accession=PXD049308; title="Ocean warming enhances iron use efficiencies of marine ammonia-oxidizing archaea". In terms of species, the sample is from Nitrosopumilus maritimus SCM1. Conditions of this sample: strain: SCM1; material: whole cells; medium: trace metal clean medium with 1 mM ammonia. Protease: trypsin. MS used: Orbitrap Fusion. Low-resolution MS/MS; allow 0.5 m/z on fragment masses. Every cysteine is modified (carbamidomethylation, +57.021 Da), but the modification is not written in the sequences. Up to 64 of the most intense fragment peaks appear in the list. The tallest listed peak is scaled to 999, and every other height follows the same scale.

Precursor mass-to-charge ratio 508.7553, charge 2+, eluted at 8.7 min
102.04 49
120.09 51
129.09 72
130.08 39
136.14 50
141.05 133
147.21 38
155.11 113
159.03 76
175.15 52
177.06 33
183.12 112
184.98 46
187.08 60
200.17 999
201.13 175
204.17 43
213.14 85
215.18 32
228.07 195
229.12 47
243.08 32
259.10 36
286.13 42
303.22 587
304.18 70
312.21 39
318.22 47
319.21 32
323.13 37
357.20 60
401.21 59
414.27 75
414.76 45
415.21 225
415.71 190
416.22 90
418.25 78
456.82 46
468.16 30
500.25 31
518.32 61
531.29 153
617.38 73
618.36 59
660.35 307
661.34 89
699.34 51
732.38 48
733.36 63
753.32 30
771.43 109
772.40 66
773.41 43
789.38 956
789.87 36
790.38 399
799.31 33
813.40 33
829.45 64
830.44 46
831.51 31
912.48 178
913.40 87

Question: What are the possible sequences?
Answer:
1. NIEEIDQR [99%]

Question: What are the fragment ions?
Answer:
y1 175.15
y2 303.22
y3 418.25
y4 531.29
y5 660.35
y6 789.38
b2 228.07
b3 357.20
y2-NH3 286.13
y3-NH3 401.21
y6-H2O 771.43
b4-H2O 468.16
a2 200.17
y5 13C 661.34